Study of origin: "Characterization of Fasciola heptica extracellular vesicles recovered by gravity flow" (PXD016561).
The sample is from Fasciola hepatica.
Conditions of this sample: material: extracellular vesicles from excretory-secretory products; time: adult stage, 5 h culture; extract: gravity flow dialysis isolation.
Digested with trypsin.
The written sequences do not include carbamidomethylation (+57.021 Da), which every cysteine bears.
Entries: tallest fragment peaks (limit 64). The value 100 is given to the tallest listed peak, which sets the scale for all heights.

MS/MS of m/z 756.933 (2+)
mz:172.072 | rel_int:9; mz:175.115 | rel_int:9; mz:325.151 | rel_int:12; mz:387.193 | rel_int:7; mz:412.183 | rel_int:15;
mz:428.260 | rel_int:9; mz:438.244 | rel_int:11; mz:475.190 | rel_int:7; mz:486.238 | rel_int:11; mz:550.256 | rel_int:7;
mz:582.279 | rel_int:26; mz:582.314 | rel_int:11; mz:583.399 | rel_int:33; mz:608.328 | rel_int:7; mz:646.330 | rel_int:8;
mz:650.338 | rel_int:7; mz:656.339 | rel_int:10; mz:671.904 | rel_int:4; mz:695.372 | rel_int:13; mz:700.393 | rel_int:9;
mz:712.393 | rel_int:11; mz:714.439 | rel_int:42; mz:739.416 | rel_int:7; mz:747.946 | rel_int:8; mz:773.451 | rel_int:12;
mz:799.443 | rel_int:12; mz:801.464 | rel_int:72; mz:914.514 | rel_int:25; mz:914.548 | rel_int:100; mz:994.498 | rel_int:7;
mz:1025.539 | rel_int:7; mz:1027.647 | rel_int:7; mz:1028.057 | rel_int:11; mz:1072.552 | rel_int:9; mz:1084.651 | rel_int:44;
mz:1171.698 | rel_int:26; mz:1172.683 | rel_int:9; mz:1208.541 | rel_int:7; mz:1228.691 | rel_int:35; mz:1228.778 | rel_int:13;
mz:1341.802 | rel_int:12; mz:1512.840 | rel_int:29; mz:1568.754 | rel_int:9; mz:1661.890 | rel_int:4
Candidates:
#1 GNIGSGILSMPVVLR - 99%
Bond coverage: 9 of 14
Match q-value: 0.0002
Protein match: Proton-coupled amino acid transporter 1 (D915_001569, A0A4E0RFD6)
Position in protein: 58-72
Observed mass: 1511.851 Da
Fragment annotation:
583.399	y5+
714.439	y6+
801.464	y7+
914.548	y8+
1027.647	y9+
1084.651	y10+
1171.698	y11+
1228.691	y12+
1341.802	y13+
172.072	b2+
486.238	b6+
712.393	b8+
799.443	b9+
325.151	b4-NH3+
412.183	b5-NH3+
582.279	b7-NH3+
695.372	b8-NH3+
747.946	parent-H2O++